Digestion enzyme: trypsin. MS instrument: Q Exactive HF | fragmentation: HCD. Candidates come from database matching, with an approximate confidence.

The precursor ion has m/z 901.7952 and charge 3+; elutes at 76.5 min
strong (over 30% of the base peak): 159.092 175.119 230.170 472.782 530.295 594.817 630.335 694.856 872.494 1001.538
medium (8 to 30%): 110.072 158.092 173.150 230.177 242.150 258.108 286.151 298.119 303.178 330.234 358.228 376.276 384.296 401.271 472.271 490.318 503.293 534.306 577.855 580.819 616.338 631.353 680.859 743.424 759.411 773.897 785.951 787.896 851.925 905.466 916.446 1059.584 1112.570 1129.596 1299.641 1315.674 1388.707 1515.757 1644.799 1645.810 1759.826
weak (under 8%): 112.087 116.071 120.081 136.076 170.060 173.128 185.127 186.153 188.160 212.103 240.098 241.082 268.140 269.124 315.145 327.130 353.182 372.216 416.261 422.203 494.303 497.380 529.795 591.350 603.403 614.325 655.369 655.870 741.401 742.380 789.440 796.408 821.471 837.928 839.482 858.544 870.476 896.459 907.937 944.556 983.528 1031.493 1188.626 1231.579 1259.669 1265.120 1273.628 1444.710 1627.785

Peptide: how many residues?
18 residues.

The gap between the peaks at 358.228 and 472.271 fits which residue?
gap=114.043; residue=asparagine (N); residue mass=114.043

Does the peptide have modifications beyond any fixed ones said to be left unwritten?
Yes, the peptide carries a TMT 6/10/11-plex tag on the N-terminus and a TMT 6/10/11-plex tag on K3.

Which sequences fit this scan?
[TMT6plex]-QNK[TMT6plex]DDEAEWQELQQSIQR
Match probability: 99%

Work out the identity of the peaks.
R-NH3 immonium at 112.09, y(1)-NH3 at 158.09, W immonium at 159.09, y(1) at 175.12, whole tag at 230.17, int(QE-H2O) at 240.10, int(LQ) at 242.15, int(QE) at 258.11, y(2)-NH3 at 286.15, y(2) at 303.18, int(WQ) at 315.15, a(1) at 330.23, b(1) at 358.23, y(3) at 416.26, b(2) at 472.27, b(4)(2+) at 472.78, y(4) at 503.29, b(5)(2+) at 530.30, b(6)(2+) at 594.82, y(5)-NH3 at 614.33, b(7)(2+) at 630.34, y(5) at 631.35, b(8)(2+) at 694.86, y(6)-H2O at 741.40, y(6)-NH3 at 742.38, y(6) at 759.41, b(9)(2+) at 787.90, b(10)(2+) at 851.93, y(7) at 872.49, b(11)-NH3(2+) at 907.94, b(11)(2+) at 916.45, b(4) at 944.56, y(8)-H2O at 983.53, y(8) at 1001.54, b(5) at 1059.58, y(9)-NH3 at 1112.57, y(9) at 1129.60, b(6) at 1188.63, b(7) at 1259.67, y(10) at 1315.67, b(8) at 1388.71, y(11) at 1444.71, y(12) at 1515.76, y(13)-NH3 at 1627.79, y(13) at 1644.80, y(13) iso1 at 1645.81, y(14) at 1759.83

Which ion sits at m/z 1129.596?
That's y(9) at m/z 1129.596, in other words the last 9 residues (QELQQSIQR), charge 1+.

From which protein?
Translocation protein SEC63 homolog (SEC63, Q9UGP8), residues 605 to 622.

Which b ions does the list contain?
b1, b2, b4, b5, b6, b7, b8, b9, b10 and b11.

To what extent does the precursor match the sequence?
Computed m/z 901.7961, giving -1.0 ppm error.